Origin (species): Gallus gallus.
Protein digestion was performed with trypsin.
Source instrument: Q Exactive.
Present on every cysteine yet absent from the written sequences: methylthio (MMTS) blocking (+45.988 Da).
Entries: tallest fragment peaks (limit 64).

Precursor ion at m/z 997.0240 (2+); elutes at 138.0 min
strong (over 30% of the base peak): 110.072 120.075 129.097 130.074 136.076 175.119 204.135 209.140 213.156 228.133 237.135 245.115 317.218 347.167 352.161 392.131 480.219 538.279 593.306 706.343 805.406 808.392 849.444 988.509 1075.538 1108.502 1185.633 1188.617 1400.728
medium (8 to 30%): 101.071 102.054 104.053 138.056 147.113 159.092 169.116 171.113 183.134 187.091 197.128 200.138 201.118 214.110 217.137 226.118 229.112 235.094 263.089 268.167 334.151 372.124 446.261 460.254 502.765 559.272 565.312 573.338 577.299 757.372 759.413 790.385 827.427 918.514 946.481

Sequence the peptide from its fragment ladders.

The precursor m/z of 997.0240 at charge 2+ translates to a neutral mass of 1992.033 Da.

Stepping through the y ions from the C-terminus, beginning from water plus a proton (19.018):
y1 147.113: +128.095 = K
y2 204.135: +57.022 = G
y3 317.218: +113.083 = L/I
y4 446.261: +129.043 = E
y5 577.299: +131.038 = M
y6 706.343: +129.044 = E
y7 805.406: +99.063 = V
y ion 1185.633: +380.227 = an unresolved gap
y ion 1400.728: +215.095 = a gap that may be N + T, or Q + S (this step gives no order)
Whole peptide (MH+) minus the last y ion: 592.31 = an unresolved gap

b-ion ladder, read starting at the N-terminus, from a single proton (1.007):
b2 237.135: +236.128 = a gap that may be H + V (this step gives no order)
b3 352.161: +115.026 = D
b4 480.219: +128.058 = Q
b5 593.306: +113.087 = L/I
b7 808.392: +215.086 = a gap that may be N + T, or Q + S (this step gives no order)
b ion 1075.538: +267.146 = an unresolved gap
b ion 1188.617: +113.079 = L/I

From these steps alone: <236.128>DQL<215.086><267.146>LVEMELGK. Each L may be isoleucine.

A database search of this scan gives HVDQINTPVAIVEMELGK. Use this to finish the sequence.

The gap of 236.128 is HV, calculated 236.127.
The gap of 215.086 is NT, calculated 215.091.
The gap of 267.146 is PVA, calculated 267.158.
The peptide's calculated mass is 1992.035 Da.

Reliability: very high
Matched peaks: 110.072 [immonium H], 209.140 [a2], 988.509 [prec-NH3(2+)], 237.135 [b2], 1185.633 [y11], 204.135 [y2], 808.392 [b7], 1400.728 [y13], 480.219 [b4], 706.343 [y6], 538.279 [b10(2+)], 1075.538 [b10], 1188.617 [b11], 317.218 [y3], 352.161 [b3], 228.133 [internal-IN], 593.306 [b5], 805.406 [y7], 200.138 [internal-IN-CO], 577.299 [y5], 147.113 [y1], 101.071 [immonium Q], 790.385 [b7-H2O], 104.053 [immonium M], 918.514 [y8], 334.151 [b3-H2O], 171.113 [internal-VA], 268.167 [internal-PVA], 565.312 [a5], 102.054 [immonium E], 502.765 [b9(2+)], 446.261 [y4], 197.128 [internal-PV]